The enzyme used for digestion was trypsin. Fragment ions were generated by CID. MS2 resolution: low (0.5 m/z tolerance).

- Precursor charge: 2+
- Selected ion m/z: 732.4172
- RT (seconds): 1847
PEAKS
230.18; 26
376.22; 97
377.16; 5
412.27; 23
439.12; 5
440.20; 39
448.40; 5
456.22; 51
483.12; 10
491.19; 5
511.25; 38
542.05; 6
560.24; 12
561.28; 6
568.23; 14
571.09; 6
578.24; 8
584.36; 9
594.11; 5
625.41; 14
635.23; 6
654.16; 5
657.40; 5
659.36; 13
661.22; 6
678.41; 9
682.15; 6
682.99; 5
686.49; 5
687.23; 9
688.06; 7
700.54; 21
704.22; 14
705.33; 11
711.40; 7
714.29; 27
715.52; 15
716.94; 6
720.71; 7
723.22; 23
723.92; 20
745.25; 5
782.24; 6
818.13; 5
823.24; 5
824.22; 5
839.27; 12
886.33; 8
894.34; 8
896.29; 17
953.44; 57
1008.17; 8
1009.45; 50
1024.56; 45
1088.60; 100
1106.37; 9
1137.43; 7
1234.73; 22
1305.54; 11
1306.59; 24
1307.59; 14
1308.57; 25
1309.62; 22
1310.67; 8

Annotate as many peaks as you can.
{"y1": 376.22, "y2": 491.19, "y3": 578.24, "y5": 782.24, "y6": 839.27, "y7": 896.29, "y8": 953.44, "y9": 1024.56, "y10": 1137.43, "b2": 440.20, "b3": 511.25, "b4": 568.23, "b5": 625.41, "b8": 886.33, "b10": 1088.60, "a2": 412.27, "a3": 483.12, "a7": 711.40, "y3-H2O or y10-H2O++": 560.24, "precursor-H2O++": 723.22, "y1 isotope": 377.16}

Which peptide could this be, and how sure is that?
1. [TMT6plex]-PIAGGGGFSDK[TMT6plex] (prob. 0.99)

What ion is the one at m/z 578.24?
The peak at m/z 578.24 comes from y3, that is, the last 3 residues (SDK), charge 1+.

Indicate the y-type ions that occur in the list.
y1, y2, y3, y5, y6, y7, y8, y9 and y10.